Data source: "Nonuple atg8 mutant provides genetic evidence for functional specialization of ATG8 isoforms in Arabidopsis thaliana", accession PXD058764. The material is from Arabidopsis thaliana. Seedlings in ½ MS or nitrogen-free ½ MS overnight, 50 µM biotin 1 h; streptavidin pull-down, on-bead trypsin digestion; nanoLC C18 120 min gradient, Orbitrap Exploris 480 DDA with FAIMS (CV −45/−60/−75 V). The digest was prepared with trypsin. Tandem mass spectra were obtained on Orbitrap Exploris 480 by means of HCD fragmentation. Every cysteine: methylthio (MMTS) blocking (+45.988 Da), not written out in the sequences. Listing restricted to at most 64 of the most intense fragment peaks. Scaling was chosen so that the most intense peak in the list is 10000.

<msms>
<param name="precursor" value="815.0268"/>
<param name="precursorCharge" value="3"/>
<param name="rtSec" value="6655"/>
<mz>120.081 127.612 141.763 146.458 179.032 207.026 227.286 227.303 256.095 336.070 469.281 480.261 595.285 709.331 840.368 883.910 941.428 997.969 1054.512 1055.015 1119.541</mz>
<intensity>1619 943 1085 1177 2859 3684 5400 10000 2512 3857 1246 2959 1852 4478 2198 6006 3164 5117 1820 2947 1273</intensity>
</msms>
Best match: GCEIIDIRDEEGNLMNDFTGR
Confidence: 90%
Next best: none close
Elemental formula: C99H159N29O37S3
Monoisotopic mass: 2442.0614 Da
Observed mass: 2442.059 Da
What each peak is:
mz,ion
480.261,y4
595.285,y5
709.331,y6
840.368,y7
883.910,y15^2
941.428,y16^2
997.969,y17^2
1054.512,y18^2
207.026,b2
336.070,b3
179.032,a2
120.081,Imm-F
1055.015,y18^2 13C